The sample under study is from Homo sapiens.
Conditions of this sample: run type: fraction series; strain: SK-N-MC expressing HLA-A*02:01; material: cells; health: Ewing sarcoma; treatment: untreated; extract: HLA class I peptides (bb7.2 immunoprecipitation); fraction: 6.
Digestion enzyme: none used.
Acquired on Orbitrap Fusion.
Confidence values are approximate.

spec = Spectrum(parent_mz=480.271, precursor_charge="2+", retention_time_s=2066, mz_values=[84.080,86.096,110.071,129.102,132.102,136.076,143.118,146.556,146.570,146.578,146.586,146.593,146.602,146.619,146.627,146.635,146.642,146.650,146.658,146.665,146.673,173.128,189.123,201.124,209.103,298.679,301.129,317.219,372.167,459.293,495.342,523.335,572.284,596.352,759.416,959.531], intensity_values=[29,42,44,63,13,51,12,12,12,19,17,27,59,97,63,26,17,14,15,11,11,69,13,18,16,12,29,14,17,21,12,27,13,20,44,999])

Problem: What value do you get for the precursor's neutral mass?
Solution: It is 958.527 Da, since (m/z − 1.00728) × 2 gives that value.

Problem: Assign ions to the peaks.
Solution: [(132.102, "y1 +L"), (189.123, "y2 +G"), (317.219, "y3 +K"), (459.293, "y5 +AA"), (596.352, "y6 +H"), (298.679, "y6^2"), (759.416, "y7 +Y"), (201.124, "b2 +SL"), (572.284, "b5 +YHA"), (173.128, "a2"), (959.531, "precursor"), (84.080, "immonium K-17"), (86.096, "immonium L/I"), (110.071, "immonium H"), (136.076, "immonium Y")]

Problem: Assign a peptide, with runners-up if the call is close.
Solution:
- SLYHAAKGL (0.99)

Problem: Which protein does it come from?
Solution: Vacuolar protein sorting-associated protein 33A (VPS33A, Q96AX1), residues 171 to 179.

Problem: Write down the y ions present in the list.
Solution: y1, y2, y3, y5, y6 and y7.

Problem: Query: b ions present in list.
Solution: b2 and b5.